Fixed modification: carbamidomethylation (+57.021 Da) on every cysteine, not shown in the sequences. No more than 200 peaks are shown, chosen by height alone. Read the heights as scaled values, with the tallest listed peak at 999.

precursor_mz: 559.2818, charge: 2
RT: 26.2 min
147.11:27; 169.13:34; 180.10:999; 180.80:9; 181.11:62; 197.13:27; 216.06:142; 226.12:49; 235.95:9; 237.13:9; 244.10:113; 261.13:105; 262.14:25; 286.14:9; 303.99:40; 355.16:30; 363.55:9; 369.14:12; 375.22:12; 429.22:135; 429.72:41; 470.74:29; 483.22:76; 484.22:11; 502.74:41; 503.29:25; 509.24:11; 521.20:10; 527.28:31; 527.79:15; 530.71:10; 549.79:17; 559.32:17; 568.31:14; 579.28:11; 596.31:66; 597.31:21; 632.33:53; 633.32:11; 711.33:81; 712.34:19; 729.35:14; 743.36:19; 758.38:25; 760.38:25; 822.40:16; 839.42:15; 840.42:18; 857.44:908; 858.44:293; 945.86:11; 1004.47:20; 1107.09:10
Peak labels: 147.11 y1, 262.14 y2, 375.22 y3, 503.29 y4, 632.33 y5, 760.38 y6, 857.44 y7, 429.22 y7 2+, 1004.47 y8, 502.74 y8 2+, 261.13 b2, 743.36 y6-NH3, 839.42 y7-H2O, 470.74 y8-CH4SO 2+, 197.13 b2-CH4SO, 527.28 precursor-CH4SO 2+, 226.12 int. PQ, 355.16 int. PQE, 483.22 int. PQEQ, 711.33 int. PQEQID, 429.72 y7 2+ isotope, 484.22 int. PQEQ isotope, 527.79 precursor-CH4SO 2+ isotope, 633.32 y5 isotope, 712.34 int. PQEQID isotope, 858.44 y7 isotope
Peptide matches:
* IM[Oxidation]PQEQIDK (prob. 99%)
Monoisotopic mass: 1116.5485 Da; Error: +0.5 ppm; Bonds covered: 8 of 8; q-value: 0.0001; Precursor neutral mass: 1116.549 Da

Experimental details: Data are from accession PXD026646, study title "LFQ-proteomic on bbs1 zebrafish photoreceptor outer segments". Sampled organism(s): Danio rerio. Study of the role of Bbs1/BBSome in zebrafish photoreceptor outer segment protein composition. Outer segments were mechanically isolated and sucrose-gradient enriched from adult (5 month) zygotic bbs1 mutants and wild-type sibling controls (4 pooled samples each) and analysed by label-free quantitative proteomics. Recorded for this sample: material: photoreceptor outer segments (retina); genotype: bbs1 knockout; time: adult, 5 months; extract: sucrose gradient enriched outer segments. Proteolysis: trypsin. The spectra come from Q Exactive HF, and fragmentation was by HCD.